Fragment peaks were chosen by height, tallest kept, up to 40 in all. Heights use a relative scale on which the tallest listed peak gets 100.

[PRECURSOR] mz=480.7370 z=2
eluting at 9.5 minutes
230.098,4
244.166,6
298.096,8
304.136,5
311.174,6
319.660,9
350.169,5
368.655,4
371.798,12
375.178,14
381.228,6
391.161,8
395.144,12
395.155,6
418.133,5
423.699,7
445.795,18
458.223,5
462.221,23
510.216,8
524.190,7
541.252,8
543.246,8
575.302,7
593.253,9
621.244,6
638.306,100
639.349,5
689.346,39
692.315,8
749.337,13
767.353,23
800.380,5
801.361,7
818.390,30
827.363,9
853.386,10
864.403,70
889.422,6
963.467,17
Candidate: AAENIDAEK - 0.99
Molecular formula: C39H65N11O17; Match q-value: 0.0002; From protein: Signal recognition particle protein (ffh, Q57B63); Measured neutral mass: 959.459 Da
Annotated peaks:
230.098,4 (?)
244.166,6 (?)
298.096,8 (?)
304.136,5 (?)
311.174,6 (?)
319.660,9 (?)
350.169,5 (?)
368.655,4 (?)
371.798,12 (?)
375.178,14 (?)
381.228,6 (?)
391.161,8 (?)
395.144,12 (?)
395.155,6 (?)
418.133,5 (?)
423.699,7 (?)
445.795,18 (?)
458.223,5 (?)
462.221,23 (y4)
510.216,8 (?)
524.190,7 (?)
541.252,8 (?)
543.246,8 (?)
575.302,7 (y5)
593.253,9 (?)
621.244,6 (?)
638.306,100 (?)
639.349,5 (?)
689.346,39 (y6)
692.315,8 (?)
749.337,13 (?)
767.353,23 (?)
800.380,5 (y7-H2O)
801.361,7 (y7-NH3)
818.390,30 (y7)
827.363,9 (?)
853.386,10 (?)
864.403,70 (?)
889.422,6 (y8)
963.467,17 (?)

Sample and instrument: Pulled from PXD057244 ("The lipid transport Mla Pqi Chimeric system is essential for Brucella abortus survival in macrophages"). Biological source: Brucella abortus. The sample: material: cell lysate; extract: Strep-tag affinity pull-down of MpcA (MagStrep XT beads). The protein sample was treated with trypsin for digestion. Source instrument: timsTOF Pro.